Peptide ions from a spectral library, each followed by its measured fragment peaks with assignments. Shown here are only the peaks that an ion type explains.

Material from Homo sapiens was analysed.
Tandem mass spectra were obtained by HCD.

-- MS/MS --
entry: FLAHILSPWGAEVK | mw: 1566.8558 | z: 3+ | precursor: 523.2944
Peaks
120.081 [94] imm F
129.102 [32] y1-H2O
130.086 [29] y1-NH3
147.113 [43] y1
159.092 [38] imm W
209.104 [28] AH internal
233.165 [31] a2
246.181 [48] y2
251.150 [14] HI internal
256.144 [17] PW-CO internal
258.108 [28] GAE internal
284.140 [18] PW internal
322.187 [37] LAH internal
393.711 [30] y7^2
441.263 [17] a4
469.256 [42] b4
503.283 [100] y5
541.241 [17] PWGAE internal
554.346 [19] a5
582.341 [37] b5
689.361 [63] y6
764.447 [27] b7-H2O
782.457 [26] b7
786.415 [35] y7
Assignment confidence: secure, 99%

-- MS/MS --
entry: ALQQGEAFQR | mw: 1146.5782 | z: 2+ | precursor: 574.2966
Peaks
101.071 [99] imm Q
157.133 [100] a2
175.119 [55] y1
185.128 [44] b2
214.155 [24] LQ-CO internal
242.150 [26] LQ internal
303.177 [17] y2
313.186 [15] b3
450.244 [29] y3
473.231 [63] y8-H2O^2
521.284 [58] y4
650.324 [16] y5
707.346 [94] y6
818.378 [35] y7-NH3
835.405 [68] y7
946.438 [37] y8-NH3
963.461 [28] y8
Assignment confidence: secure, 99%

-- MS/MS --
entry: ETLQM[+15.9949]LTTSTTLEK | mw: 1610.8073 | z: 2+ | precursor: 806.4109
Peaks
147.112 [10] y1
213.086 [27] b2-H2O
231.096 [11] b2
242.149 [15] LQ internal
258.145 [9] y2-H2O
276.102 [8] QM[+15.9949] internal
276.156 [7] y2
326.170 [33] b3-H2O
389.237 [11] y3
454.226 [28] b4-H2O
601.264 [33] b5-H2O
625.818 [37] y11-H2O^2
634.821 [13] y11^2
678.363 [34] y6
779.415 [61] y7
880.457 [100] y8
993.539 [63] y9
1076.579 [31] y10-CH4SO
1140.575 [60] y10
1268.645 [10] y11
Assignment confidence: secure, 99%

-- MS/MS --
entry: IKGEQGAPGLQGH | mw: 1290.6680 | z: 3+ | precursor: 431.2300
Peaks
110.072 [59] imm H
155.082 [49] PG internal
156.077 [99] y1
159.077 [9] GE-CO internal
169.098 [14] AP internal
186.088 [16] QG internal
187.072 [34] GE internal
195.089 [9] y2-H2O
213.099 [60] y2
242.187 [9] b2
268.165 [28] PGL internal
304.661 [36] y6^2
324.130 [43] y3-NH3
341.156 [21] y3
396.226 [22] PGLQ internal
454.244 [16] y4
511.262 [66] y5
608.316 [100] y6
613.331 [19] b6
Assignment confidence: secure, 99%

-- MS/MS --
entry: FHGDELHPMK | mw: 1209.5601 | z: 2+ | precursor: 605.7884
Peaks
110.072 [27] imm H
120.081 [3] imm F
129.103 [3] y1-H2O
147.113 [7] y1
201.106 [5] PM-CO internal
229.101 [16] PM internal
257.140 [22] a2
278.154 [7] y2
285.135 [100] b2
342.159 [4] b3
357.196 [3] y3-H2O
375.207 [65] y3
418.688 [6] b7^2
494.256 [4] y4-H2O
512.267 [4] y4
523.250 [3] y9-H2O^2
532.255 [53] y9^2
596.783 [5] prec-H2O^2
699.307 [10] b6
754.391 [5] y6
808.376 [16] a7
836.372 [27] b7
926.443 [85] y8
Assignment confidence: secure, 99%